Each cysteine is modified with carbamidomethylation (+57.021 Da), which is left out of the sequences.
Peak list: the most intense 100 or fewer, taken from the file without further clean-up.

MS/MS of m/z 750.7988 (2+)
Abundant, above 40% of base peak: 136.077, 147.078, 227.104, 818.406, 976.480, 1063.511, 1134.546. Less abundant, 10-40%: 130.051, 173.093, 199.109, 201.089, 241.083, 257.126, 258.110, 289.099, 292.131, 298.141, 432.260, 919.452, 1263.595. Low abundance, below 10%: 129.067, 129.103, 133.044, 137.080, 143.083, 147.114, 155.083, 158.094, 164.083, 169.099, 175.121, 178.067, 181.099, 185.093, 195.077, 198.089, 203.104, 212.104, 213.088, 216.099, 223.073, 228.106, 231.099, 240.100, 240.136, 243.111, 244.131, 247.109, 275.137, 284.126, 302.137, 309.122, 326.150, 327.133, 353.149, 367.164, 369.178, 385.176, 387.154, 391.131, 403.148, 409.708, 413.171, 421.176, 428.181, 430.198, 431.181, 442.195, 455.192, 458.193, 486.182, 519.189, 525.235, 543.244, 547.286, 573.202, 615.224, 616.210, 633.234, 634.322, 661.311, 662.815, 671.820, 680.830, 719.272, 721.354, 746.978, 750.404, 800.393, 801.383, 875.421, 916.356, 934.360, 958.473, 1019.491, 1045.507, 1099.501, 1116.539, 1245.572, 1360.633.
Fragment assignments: 129.067 -> y1-H2O; 130.051 -> y1-NH3; 133.044 -> imm(C(cam)); 136.077 -> imm(Y); 137.080 -> imm(Y)+i; 147.078 -> y1; 173.093 -> a2; 201.089 -> b2; 257.126 -> y2-H2O; 258.110 -> y2-NH3; 275.137 -> y2; 284.126 -> b3-H2O; 302.137 -> b3; 391.131 -> int. TEC; 413.171 -> b4-H2O; 421.176 -> y3-NH3; 431.181 -> b4; 519.189 -> int. TECQ; 573.202 -> b5-H2O; 719.272 -> b6; 916.356 -> b8-H2O; 934.360 -> b8
Assignment: AETECQNTEYQQ (0.99)
Modified residues: only the fixed ones | Mass error: -0.3 ppm | Backbone bonds with an ion: 7 of 11 | Source protein: Keratin, type I cytoskeletal 10 (KRT10, P13645) | Residues: 423-434 | Termini: one end was not made by the enzyme

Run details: organism=Homo sapiens. Proximity-labelling proteomics to find proteins interacting with the Kv1.3 potassium channel in Jurkat T cells. TurboID was fused to the N or C terminus of Kv1.3, or to a C-terminal fusion lacking the PDZ-binding motif, and stably expressed. Biotinylated proteins (streptavidin pull-down) and whole-cell proteomes were compared with untransduced control cells (n=3 per group). The sample: strain: Jurkat clone E6-1; material: cells; medium: RPMI-1640 with 10% FBS. Digestion enzyme: trypsin. Acquisition was done on Q Exactive. Fragment m/z values are singly charged equivalents where a charge could be assigned, and as recorded otherwise.